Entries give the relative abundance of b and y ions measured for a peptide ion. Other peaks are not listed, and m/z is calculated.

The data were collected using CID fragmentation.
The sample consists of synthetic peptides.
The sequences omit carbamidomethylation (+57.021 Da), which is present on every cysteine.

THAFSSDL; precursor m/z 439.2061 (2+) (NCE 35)
132.1019, 120 <y1>
229.1133, 20 <b4(2+)>
239.1139, 30 <b2>
247.1288, 170 <y2>
310.1510, 30 <b3>
316.1454, 20 <b6(2+)>
334.1609, 50 <y3>
373.6588, 220 <b7(2+)>
421.1929, 529 <y4>
457.2194, 140 <b4>
544.2514, 100 <b5>
568.2613, 20 <y5>
631.2834, 200 <b6>
639.2985, 20 <y6>
746.3104, 999 <b7>

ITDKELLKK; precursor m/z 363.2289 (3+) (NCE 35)
147.1128, 50 <y1>
215.1390, 140 <b2>
251.1916, 120 <y4(2+)>
275.2078, 30 <y2>
294.1554, 10 <b5(2+)>
315.7129, 20 <y5(2+)>
330.1660, 40 <b3>
350.6974, 50 <b6(2+)>
379.7604, 140 <y6(2+)>
388.2918, 90 <y3>
437.2738, 999 <y7(2+)>
458.2609, 40 <b4>
471.2870, 20 <b8(2+)>
487.7977, 90 <y8(2+)>
501.3759, 50 <y4>
587.3035, 40 <b5>
630.4185, 30 <y5>
700.3876, 10 <b6>

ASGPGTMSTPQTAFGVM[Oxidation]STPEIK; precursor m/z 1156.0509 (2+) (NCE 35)
486.2922, 150 <y4>
587.3399, 20 <y5>
602.2603, 30 <b7>
674.3719, 40 <y6>
790.3400, 70 <b9>
821.4073, 130 <y7>
920.4758, 30 <y8>
977.4972, 220 <y9>
999.9792, 10 <y19(2+)>
1015.4513, 20 <b11>
1048.5056, 150 <y20(2+)>
1077.0164, 380 <y21(2+)>
1116.4990, 40 <b12>
1120.5323, 30 <y22(2+)>
1124.5657, 440 <y10>
1187.5361, 50 <b13>
1195.6028, 110 <y11>
1296.6504, 70 <y12>
1334.6045, 50 <b14>
1424.7090, 20 <y13>
1490.6945, 80 <b16>
1521.7617, 999 <y14>
1622.8094, 150 <y15>
1637.7299, 30 <b17>
1709.8414, 200 <y16>
1724.7618, 20 <b18>
1825.8096, 110 <b19>
1840.8820, 50 <y17>

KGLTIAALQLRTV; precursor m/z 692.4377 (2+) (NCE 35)
299.2078, 60 <b3>
365.2345, 30 <y6(2+)>
375.2350, 70 <y3>
400.2554, 60 <b4>
436.2716, 10 <y8(2+)>
488.3191, 170 <y4>
513.3395, 150 <b5>
583.3744, 509 <b11(2+)>
584.3766, 180 <b6>
616.3777, 260 <y5>
628.3903, 10 <y12(2+)>
633.8983, 280 <b12(2+)>
655.4138, 130 <b7>
729.4617, 360 <y6>
768.4978, 120 <b8>
800.4988, 589 <y7>
871.5359, 999 <y8>
896.5564, 100 <b9>
984.6201, 340 <y9>
1009.6404, 70 <b10>
1085.6677, 270 <y10>
1165.7416, 10 <b11>
1198.7518, 70 <y11>
1255.7732, 290 <y12>

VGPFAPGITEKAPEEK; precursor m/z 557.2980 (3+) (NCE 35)
472.2554, 400 <b5>
599.8193, 999 <y11(2+)>
635.3379, 600 <y12(2+)>
708.8721, 600 <y13(2+)>
757.3985, 999 <y14(2+)>
785.9092, 999 <y15(2+)>

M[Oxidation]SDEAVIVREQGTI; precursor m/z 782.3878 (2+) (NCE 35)
290.1711, 30 <y3>
350.1017, 60 <b3>
418.2296, 40 <y4>
479.1442, 60 <b4>
547.2722, 50 <y5>
550.1813, 120 <b5>
573.7766, 30 <b10(2+)>
637.8059, 270 <b11(2+)>
649.2498, 350 <b6>
666.3167, 130 <b12(2+)>
703.3734, 999 <y6>
708.8701, 50 <y13(2+)>
716.8405, 450 <b13(2+)>
762.3339, 430 <b7>
802.4418, 629 <y7>
861.4022, 579 <b8>
915.5258, 859 <y8>
1014.5942, 270 <y9>
1017.5034, 190 <b9>
1085.6313, 140 <y10>
1146.5459, 180 <b10>
1214.6740, 50 <y11>
1274.6045, 190 <b11>
1329.7009, 30 <y12>
1331.6260, 50 <b12>

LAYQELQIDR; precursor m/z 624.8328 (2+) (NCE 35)
185.1284, 10 <b2>
290.1459, 130 <y2>
348.1918, 50 <b3>
403.2299, 220 <y3>
451.2405, 20 <y7(2+)>
476.2504, 60 <b4>
531.2885, 320 <y4>
532.7722, 999 <y8(2+)>
568.2908, 20 <y9(2+)>
605.2930, 120 <b5>
644.3726, 330 <y5>
718.3770, 140 <b6>
773.4152, 430 <y6>
846.4356, 130 <b7>
901.4738, 250 <y7>
959.5197, 120 <b8>
1064.5371, 170 <y8>
1074.5466, 60 <b9>
1135.5742, 30 <y9>

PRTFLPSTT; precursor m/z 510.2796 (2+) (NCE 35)
221.1132, 50 <y2>
254.1611, 20 <b2>
308.1452, 40 <y3>
355.2088, 20 <b3>
356.7107, 120 <b6(2+)>
400.2267, 20 <b7(2+)>
405.1980, 539 <y4>
450.7505, 310 <b8(2+)>
502.2773, 140 <b4>
518.2820, 20 <y5>
615.3613, 999 <b5>
712.4141, 20 <b6>
799.4461, 120 <b7>
900.4938, 90 <b8>

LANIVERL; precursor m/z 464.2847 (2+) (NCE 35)
185.1284, 150 <b2>
288.2030, 80 <y2>
299.1714, 200 <b3>
372.2242, 150 <y6(2+)>
398.7374, 240 <b7(2+)>
407.7427, 240 <y7(2+)>
412.2554, 390 <b4>
417.2456, 280 <y3>
511.3239, 120 <b5>
516.3140, 999 <y4>
629.3981, 170 <y5>
640.3665, 40 <b6>
743.4410, 460 <y6>
796.4676, 60 <b7>
814.4781, 50 <y7>

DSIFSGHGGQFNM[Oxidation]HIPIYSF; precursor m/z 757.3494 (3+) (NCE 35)
253.1183, 70 <y2>
416.1816, 70 <y3>
529.2657, 20 <y4>
567.2542, 10 <b11(2+)>
607.2722, 10 <b6>
624.2756, 10 <b12(2+)>
626.3184, 90 <y5>
642.8077, 20 <y10(2+)>
697.7933, 40 <b13(2+)>
706.8370, 10 <y11(2+)>
735.3477, 50 <y12(2+)>
739.4025, 190 <y6>
744.3311, 40 <b7>
766.3228, 20 <b14(2+)>
822.8648, 300 <b15(2+)>
832.3879, 10 <y14(2+)>
858.3741, 10 <b9>
860.8987, 30 <y15(2+)>
871.3912, 20 <b16(2+)>
876.4614, 20 <y7>
904.4147, 50 <y16(2+)>
927.9332, 819 <b17(2+)>
977.9489, 110 <y17(2+)>
986.4326, 20 <b10>
1009.4649, 999 <b18(2+)>
1034.4910, 30 <y18(2+)>
1052.9810, 579 <b19(2+)>

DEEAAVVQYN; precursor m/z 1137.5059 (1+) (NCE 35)
374.1194, 10 <b3>
424.1827, 20 <y3>
445.1565, 20 <b4>
516.1936, 70 <b5>
523.2511, 90 <y4>
615.2620, 340 <b6>
622.3195, 40 <y5>
693.3566, 40 <y6>
714.3304, 440 <b7>
764.3937, 40 <y7>
842.3890, 190 <b8>
893.4363, 30 <y8>
1005.4524, 999 <b9>
1022.4789, 40 <y9>